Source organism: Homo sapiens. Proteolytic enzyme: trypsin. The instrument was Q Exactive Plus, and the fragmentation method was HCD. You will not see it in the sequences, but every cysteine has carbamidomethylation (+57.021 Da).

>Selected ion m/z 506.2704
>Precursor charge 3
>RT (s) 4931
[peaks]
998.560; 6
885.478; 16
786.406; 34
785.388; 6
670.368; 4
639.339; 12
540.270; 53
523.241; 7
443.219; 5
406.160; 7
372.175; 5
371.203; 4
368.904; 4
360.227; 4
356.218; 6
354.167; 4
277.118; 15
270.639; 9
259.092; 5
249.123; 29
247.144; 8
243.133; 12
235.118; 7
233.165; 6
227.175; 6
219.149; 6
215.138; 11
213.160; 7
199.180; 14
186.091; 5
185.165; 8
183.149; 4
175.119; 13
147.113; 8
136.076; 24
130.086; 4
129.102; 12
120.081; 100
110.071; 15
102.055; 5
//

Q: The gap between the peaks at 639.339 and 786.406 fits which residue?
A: A residue mass of 147.068, that of phenylalanine (F), matches the observed gap of 147.067.

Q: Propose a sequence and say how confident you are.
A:
1. FEELLVFVPHMR (99%)

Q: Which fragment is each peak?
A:
imm. F 120.081
y4 540.270
y6 786.406
a2 249.123
y7 885.478
imm. H 110.071
b2 277.118
int LL-CO 199.180
y1 175.119
int EL 243.133
y5 639.339
int EL-CO 215.138
y4 2+ 270.639
int LV-CO 185.165
int VF 247.144
int PH 235.118
y4-NH3 523.241
int LV 213.160
b3 406.160
int VF-CO 219.149
y8 998.560
int LL 227.175
int ELL 356.218
int EEL 372.175
y3 443.219
imm. E 102.055
int EE 259.092
int LVF 360.227
int EEL-H2O 354.167

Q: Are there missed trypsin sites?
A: Missed cleavages: none.

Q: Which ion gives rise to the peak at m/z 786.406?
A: It is y6 at m/z 786.406: the last 6 residues (FVPHMR), charge 1+.

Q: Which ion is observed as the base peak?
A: The annotation at m/z 120.081 is imm. F, which stands for the immonium ion of phenylalanine.